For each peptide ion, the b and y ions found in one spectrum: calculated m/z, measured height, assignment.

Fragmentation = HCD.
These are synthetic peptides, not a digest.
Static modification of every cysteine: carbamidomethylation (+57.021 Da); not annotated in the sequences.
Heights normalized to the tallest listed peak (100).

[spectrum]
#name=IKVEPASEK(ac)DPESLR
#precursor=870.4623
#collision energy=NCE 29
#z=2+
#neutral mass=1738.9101
Mass;rel_int;assignment
175.119;8;y1
242.186;29;b2
341.255;17;b3
375.235;6;y3
470.297;25;b4
601.330;92;y5
635.817;24;y11++
700.339;2;y12++
716.357;6;y6
813.920;16;y14++
886.463;11;y7
1015.505;6;y8
1102.537;11;y9
1139.594;24;b10
1173.575;8;y10
1270.627;100;y11
1399.670;22;y12
1498.738;21;y13

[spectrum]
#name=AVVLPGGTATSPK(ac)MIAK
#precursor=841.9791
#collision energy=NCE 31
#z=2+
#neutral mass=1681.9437
Mass;rel_int;assignment
147.113;4;y1
171.113;43;b2
218.150;8;y2
270.181;100;b3
331.234;5;y3
383.265;6;b4
462.274;4;y4
650.850;52;y13++
707.392;11;y14++
729.433;28;y6
816.465;14;y7
917.512;17;y8
988.550;13;y9
1089.597;5;y10
1146.619;9;y11
1203.640;16;y12
1300.693;94;y13
1413.777;3;y14

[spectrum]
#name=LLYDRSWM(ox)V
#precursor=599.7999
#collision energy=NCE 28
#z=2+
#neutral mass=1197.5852
Mass;rel_int;assignment
118.086;2;y1
227.175;24;b2
265.122;9;y2
451.201;1;y3
467.743;1;b7++
486.716;2;y7++
541.260;4;b8++
543.258;1;y8++
661.367;3;b5
694.334;4;y5
748.399;3;b6
809.361;15;y6
934.478;14;b7
972.424;100;y7
1081.514;4;b8
1085.508;13;y8

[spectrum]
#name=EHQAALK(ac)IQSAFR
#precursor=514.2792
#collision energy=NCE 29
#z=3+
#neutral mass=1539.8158
Mass;rel_int;assignment
175.119;11;y1
267.109;8;b2
304.661;2;y5++
322.187;13;y2
361.203;3;y6++
393.224;22;y3
395.167;10;b3
410.719;30;b7++
446.256;5;y7++
466.204;11;b4
480.257;100;y4
537.242;31;b5
608.315;99;y5
650.326;54;b6
721.399;76;y6
820.431;49;b7
891.505;9;y7
933.515;10;b8

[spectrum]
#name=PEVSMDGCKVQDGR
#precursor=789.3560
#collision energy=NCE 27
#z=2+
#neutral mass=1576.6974
Mass;rel_int;assignment
227.103;71;b2
232.140;100;y2
326.171;47;b3
347.167;14;y3
413.203;18;b4
475.226;25;y4
574.294;20;y5
626.774;24;y11++
659.271;35;b6
676.308;81;y12++
740.830;25;y13++
919.441;67;y8
1034.468;41;y9
1165.509;27;y10
1252.541;60;y11
1346.572;46;b12
1351.609;23;y12

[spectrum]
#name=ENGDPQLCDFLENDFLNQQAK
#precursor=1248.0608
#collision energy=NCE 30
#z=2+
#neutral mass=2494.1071
Mass;rel_int;assignment
147.113;9;y1
218.150;22;y2
244.093;3;b2
346.208;37;y3
416.141;17;b4
474.267;31;y4
513.194;9;b5
588.310;100;y5
641.253;40;b6
701.394;44;y6
754.337;39;b7
848.462;55;y7
914.367;14;b8
963.489;35;y8
1029.394;4;b9
1040.494;61;y17++
1077.532;59;y9
1176.463;10;b10
1206.575;60;y10
1319.659;49;y11
1466.727;25;y12
1581.754;30;y13
1741.785;22;y14
1854.869;4;y15

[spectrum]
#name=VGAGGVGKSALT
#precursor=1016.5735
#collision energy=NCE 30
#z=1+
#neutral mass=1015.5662
Mass;rel_int;assignment
285.156;13;b4
342.177;71;b5
441.246;49;b6
519.314;29;y5
576.335;68;y6
626.362;60;b8
675.404;13;y7
713.394;64;b9
732.425;16;y8
784.431;80;b10
789.446;12;y9
897.515;100;b11
917.505;16;y11

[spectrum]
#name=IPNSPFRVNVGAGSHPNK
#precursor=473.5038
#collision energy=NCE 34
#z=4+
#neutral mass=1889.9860
Mass;rel_int;assignment
147.113;33;y1
179.608;2;y3++
211.144;9;b2
248.137;5;y4++
261.156;16;y2
291.653;3;y5++
320.164;7;y6++
325.187;2;b3
355.683;7;y7++
358.208;100;y3
384.193;14;y8++
412.219;2;b4
433.728;5;y9++
461.581;3;y13+++
490.749;1;y10++
493.932;32;y14+++
495.267;8;y4
513.280;8;b9++
522.943;16;y15+++
560.957;2;y16+++
562.814;2;b10++
582.299;7;y5
593.308;14;y17+++
618.334;5;y12++
639.321;24;y6
691.868;12;y13++
710.358;13;y7
740.394;52;y14++
767.379;31;y8
783.910;25;y15++
840.932;25;y16++
866.448;4;y9
1025.553;2;b9
1079.559;1;y11

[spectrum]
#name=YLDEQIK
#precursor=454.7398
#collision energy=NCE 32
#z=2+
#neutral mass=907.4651
Mass;rel_int;assignment
147.113;8;y1
260.197;17;y2
277.155;7;b2
388.255;8;y3
392.182;2;b3
517.298;19;y4
632.325;100;y5
745.409;49;y6

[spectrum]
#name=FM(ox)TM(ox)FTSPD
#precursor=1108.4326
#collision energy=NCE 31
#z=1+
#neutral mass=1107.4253
Mass;rel_int;assignment
231.098;24;y2
295.111;100;b2
318.130;21;y3
396.159;100;b3
543.194;66;b4
690.263;33;b5
713.281;22;y6
791.310;11;b6
814.329;37;y7